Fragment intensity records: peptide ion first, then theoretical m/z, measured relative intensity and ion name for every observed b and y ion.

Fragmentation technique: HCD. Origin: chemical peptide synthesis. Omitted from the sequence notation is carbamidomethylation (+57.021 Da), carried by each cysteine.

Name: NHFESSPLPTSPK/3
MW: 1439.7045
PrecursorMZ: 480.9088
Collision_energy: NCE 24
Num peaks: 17
147.1128 2 y1+
244.1656 5 y2+
252.1091 3 b2+
265.1526 21 y5++
331.1976 4 y3+
351.6457 2 b6++
370.2211 16 y7++
399.1775 3 b3+
400.1721 8 b7++
432.2453 3 y4+
528.2201 5 b4+
529.2980 100 y5+
615.2521 5 b5+
642.3821 5 y6+
702.2842 33 b6+
739.4349 14 y7+
912.4210 4 b8+

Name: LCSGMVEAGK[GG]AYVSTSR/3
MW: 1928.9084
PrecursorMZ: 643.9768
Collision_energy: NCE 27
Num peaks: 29
175.1190 4 y1+
262.1510 4 y2+
274.1220 46 b2+
361.1540 5 b3+
363.1987 6 y3+
450.2307 53 y4+
513.2723 8 y8++
541.7831 15 y9++
549.2159 6 b5+
549.2991 44 y5+
574.2654 3 b10++
577.3016 17 y10++
641.8229 12 y11++
648.2844 9 b6+
691.3572 20 y12++
712.3624 64 y6+
756.8774 10 y13++
777.3270 6 b7+
783.3995 74 y7+
785.3881 24 y14++
828.9041 100 y15++
848.3641 6 b8+
908.9194 39 y16++
1025.5375 7 y8+
1082.5588 33 y9+
1147.5234 7 b10+
1153.5961 23 y10+
1282.6385 21 y11+
1381.7070 5 y12+

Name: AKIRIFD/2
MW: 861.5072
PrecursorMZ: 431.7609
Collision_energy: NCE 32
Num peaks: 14
134.0448 5 y1+
200.1394 8 b2+
235.1659 2 b4++
281.1132 6 y2+
291.7079 2 b5++
313.2234 2 b3+
365.2421 2 b6++
396.2423 13 y6++
469.3245 9 b4+
550.2984 19 y4+
582.4086 4 b5+
663.3824 100 y5+
729.4770 2 b6+
791.4774 7 y6+

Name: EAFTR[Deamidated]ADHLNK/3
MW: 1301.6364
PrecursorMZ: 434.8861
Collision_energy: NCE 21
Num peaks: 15
147.1128 5 y1+
201.0870 10 b2+
256.1530 5 y4++
261.1557 5 y2+
313.6665 7 y5++
349.1850 66 y6++
374.2398 4 y3+
427.7276 46 y7++
478.2514 100 y8++
511.2987 4 y4+
551.7856 61 y9++
587.3042 6 y10++
626.3256 4 y5+
697.3628 12 y6+
854.4479 1 y7+

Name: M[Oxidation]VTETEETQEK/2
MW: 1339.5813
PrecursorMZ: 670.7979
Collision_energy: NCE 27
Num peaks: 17
147.1128 4 y1+
247.1111 55 b2+
276.1554 5 y2+
348.1588 21 b3+
404.2140 4 y3+
477.2014 7 b4+
505.2617 12 y4+
547.7460 3 y9++
578.2490 4 b5+
634.3043 10 y5+
707.2916 2 b6+
763.3469 14 y6+
836.3342 2 b7+
864.3945 33 y7+
993.4371 28 y8+
1094.4847 100 y9+
1193.5532 5 y10+

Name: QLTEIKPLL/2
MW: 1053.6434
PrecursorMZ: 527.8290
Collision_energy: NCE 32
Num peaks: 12
132.1019 34 y1+
242.1499 19 b2+
245.1860 17 y2+
342.2387 100 y3+
343.1976 7 b3+
407.2577 5 y7++
462.2816 9 b8++
470.3337 65 y4+
583.4178 40 y5+
712.4603 17 y6+
813.5081 49 y7+
926.5921 4 y8+

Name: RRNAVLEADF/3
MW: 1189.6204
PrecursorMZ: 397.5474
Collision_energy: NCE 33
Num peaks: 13
166.0863 64 y1+
214.1299 4 b3++
249.6484 7 b4++
281.1132 6 y2+
299.1826 18 b5++
355.7246 25 b6++
420.2459 100 b7++
455.7645 17 b8++
498.2896 1 b4+
513.2780 69 b9++
597.3580 5 b5+
710.4420 2 b6+
839.4846 4 b7+

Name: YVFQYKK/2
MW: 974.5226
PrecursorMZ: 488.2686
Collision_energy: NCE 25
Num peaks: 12
147.1128 6 y1+
263.1390 28 b2+
275.2078 3 y2+
357.2027 10 y5++
406.7369 6 y6++
410.2074 1 b3+
438.2711 5 y3+
538.2660 3 b4+
566.3297 6 y4+
701.3293 2 b5+
713.3981 100 y5+
812.4665 14 y6+

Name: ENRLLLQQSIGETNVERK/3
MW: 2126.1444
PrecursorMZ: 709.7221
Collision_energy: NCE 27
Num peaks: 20
303.2139 17 y2+
373.7114 8 y6++
434.2560 8 b7++
466.7434 25 y8++
498.2853 25 b8++
523.2855 17 y9++
541.8013 33 b9++
566.8015 17 y10++
626.3621 25 b5+
645.3679 17 y5+
739.4461 33 b6+
746.4155 25 y6+
751.4021 8 y13++
867.5047 25 b7+
875.4581 17 y7+
932.4796 100 y8+
995.5632 8 b8+
1045.5636 17 y9+
1082.5953 17 b9+
1132.5957 17 y10+

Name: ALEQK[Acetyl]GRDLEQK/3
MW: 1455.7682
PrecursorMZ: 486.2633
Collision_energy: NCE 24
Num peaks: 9
185.1284 13 b2+
275.1714 2 y2+
314.1711 1 b3+
423.2274 5 y7++
508.2802 5 y8++
517.2980 1 y4+
572.3094 17 y9++
636.8307 100 y10++
693.3728 9 y11++

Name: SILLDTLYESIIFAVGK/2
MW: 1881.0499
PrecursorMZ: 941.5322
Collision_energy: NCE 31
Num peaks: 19
147.1128 24 y1+
201.1234 100 b2+
204.1343 53 y2+
303.2027 26 y3+
314.2074 86 b3+
374.2398 34 y4+
427.2915 9 b4+
521.3082 45 y5+
542.3184 7 b5+
634.3923 27 y6+
643.3661 24 b6+
747.4763 9 y7+
756.4502 13 b7+
834.5084 17 y8+
963.5510 27 y9+
1126.6143 53 y10+
1239.6984 17 y11+
1340.7460 15 y12+
1455.7729 22 y13+

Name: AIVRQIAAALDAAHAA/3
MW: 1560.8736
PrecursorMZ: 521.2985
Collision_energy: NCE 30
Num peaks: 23
161.0921 16 y2+
185.1284 23 b2+
284.6819 11 b5++
298.1510 38 y3+
334.6718 12 y7++
341.2239 12 b6++
369.1881 18 y4+
376.7425 29 b7++
412.2610 19 b8++
440.2252 36 y5+
441.2274 10 y10++
504.3217 32 b10++
555.2521 100 y6+
568.3566 46 b5+
668.3362 50 y7+
681.4406 34 b6+
689.3835 25 y14++
739.3734 32 y8+
752.4777 41 b7+
810.4105 40 y9+
823.5148 70 b8+
881.4476 9 y10+
894.5519 76 b9+

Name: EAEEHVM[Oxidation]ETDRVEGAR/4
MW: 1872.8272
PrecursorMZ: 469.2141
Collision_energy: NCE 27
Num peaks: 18
175.1190 6 y1+
201.0870 6 b2+
301.8263 2 y8+++
303.1775 8 y3+
344.1985 10 y6++
393.8523 4 y10+++
401.7119 25 y7++
426.8751 6 y11+++
432.2201 4 y4+
452.2358 46 y8++
472.5614 90 y12+++
515.5756 94 y13+++
516.7571 65 y9++
558.5898 100 y14+++
582.2688 38 y15+++
590.2748 48 y10++
639.8090 40 y11++
708.3384 8 y12++

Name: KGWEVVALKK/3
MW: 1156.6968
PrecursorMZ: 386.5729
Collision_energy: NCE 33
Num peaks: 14
147.1128 19 y1+
186.1237 3 b2+
230.1681 8 y4++
275.2078 61 y2+
279.7023 5 y5++
372.2030 15 b3+
388.2918 32 y3+
459.3289 100 y4+
501.2456 68 b4+
558.3973 37 y5+
600.3140 55 b5+
657.4658 5 y6+
699.3824 5 b6+
786.5084 3 y7+